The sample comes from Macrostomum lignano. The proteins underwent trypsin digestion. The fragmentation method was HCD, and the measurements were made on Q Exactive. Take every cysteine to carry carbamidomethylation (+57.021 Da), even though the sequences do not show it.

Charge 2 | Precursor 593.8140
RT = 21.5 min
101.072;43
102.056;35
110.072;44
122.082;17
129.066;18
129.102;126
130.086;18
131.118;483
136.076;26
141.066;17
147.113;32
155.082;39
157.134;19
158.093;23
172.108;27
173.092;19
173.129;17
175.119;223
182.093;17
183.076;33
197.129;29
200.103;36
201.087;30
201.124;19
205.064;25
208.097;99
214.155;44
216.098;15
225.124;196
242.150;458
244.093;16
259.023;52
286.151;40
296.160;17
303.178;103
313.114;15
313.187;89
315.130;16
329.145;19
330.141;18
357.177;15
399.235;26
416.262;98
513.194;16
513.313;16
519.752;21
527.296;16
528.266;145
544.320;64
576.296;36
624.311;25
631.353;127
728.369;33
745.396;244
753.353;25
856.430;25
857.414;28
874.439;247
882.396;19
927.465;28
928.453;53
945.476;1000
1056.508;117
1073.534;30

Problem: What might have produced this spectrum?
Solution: LQAENSQLQR (confidence 0.99)

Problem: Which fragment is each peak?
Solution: 101.072 (Imm-Q), 102.056 (Imm-E), 158.093 (y1-NH3), 172.108 (internal-QA-CO), 173.092 (internal-AE-CO), 175.119 (y1), 183.076 (internal-AE-H2O), 200.103 (internal-QA), 201.087 (internal-AE), 214.155 (a2), 216.098 (internal-SQ), 225.124 (b2-NH3), 242.150 (b2), 244.093 (internal-EN), 286.151 (y2-NH3), 296.160 (b3-NH3), 303.178 (y2), 313.187 (b3), 315.130 (internal-AEN), 329.145 (internal-QAE), 330.141 (internal-NSQ), 399.235 (y3-NH3), 416.262 (y3), 527.296 (y4-NH3), 528.266 (y9-H2O^2), 544.320 (y4), 631.353 (y5), 728.369 (y6-NH3), 745.396 (y6), 753.353 (b7-H2O), 856.430 (y7-H2O), 857.414 (y7-NH3), 874.439 (y7), 927.465 (y8-H2O), 928.453 (y8-NH3), 945.476 (y8), 1056.508 (y9-NH3), 1073.534 (y9)

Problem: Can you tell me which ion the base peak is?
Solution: At m/z 945.476 the ion is y8, which denotes the last 8 residues (AENSQLQR), charge 1+.

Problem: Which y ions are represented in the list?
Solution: y1, y2, y3, y4, y5, y6, y7, y8 and y9.

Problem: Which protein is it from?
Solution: Paramyosin (A0A1I8ISG5), residues 1181 to 1190; the same sequence is also encoded elsewhere (other genes: 2).